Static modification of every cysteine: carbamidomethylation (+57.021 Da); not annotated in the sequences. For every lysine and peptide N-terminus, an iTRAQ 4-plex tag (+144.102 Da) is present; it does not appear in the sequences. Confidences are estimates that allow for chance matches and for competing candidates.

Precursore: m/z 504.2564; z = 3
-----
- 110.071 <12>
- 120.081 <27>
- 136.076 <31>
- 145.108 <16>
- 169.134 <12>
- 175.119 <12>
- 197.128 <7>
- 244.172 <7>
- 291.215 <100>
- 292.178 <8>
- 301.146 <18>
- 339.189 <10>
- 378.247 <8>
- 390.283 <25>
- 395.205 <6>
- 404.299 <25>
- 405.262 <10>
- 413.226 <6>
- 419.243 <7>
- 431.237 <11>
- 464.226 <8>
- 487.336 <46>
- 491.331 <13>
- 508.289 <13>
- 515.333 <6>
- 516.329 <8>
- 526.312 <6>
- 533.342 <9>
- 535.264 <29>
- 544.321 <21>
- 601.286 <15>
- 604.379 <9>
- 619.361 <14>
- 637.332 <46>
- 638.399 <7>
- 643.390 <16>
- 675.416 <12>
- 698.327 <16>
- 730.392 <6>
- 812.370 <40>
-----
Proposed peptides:
1. GHFDYQSLLMR: almost certain
PTMs: only the fixed ones; Error: -3.1 ppm; Intensity explained: 24%; Cleavages seen: 5 of 10; From protein: Ubiquitin-conjugating enzyme E2 Z (Ube2z, Q3UE37); Protein's organism: Mus musculus; Measured neutral mass: 1509.747 Da
Fragment assignments:
imm H	110.071
imm F	120.081
imm Y	136.076
cleaved tag	145.108
y1	175.119
b4^2	301.146
b2	339.189
y3	419.243
b4	601.286
y5	619.361
y6-NH3	730.392

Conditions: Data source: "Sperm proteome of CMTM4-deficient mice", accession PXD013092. In terms of species, the sample is from Mus musculus. Recorded for this sample: material: sperm; itraq mix: Cmtm4 knockout and wild type. The proteins underwent trypsin digestion. The data come from Q Exactive.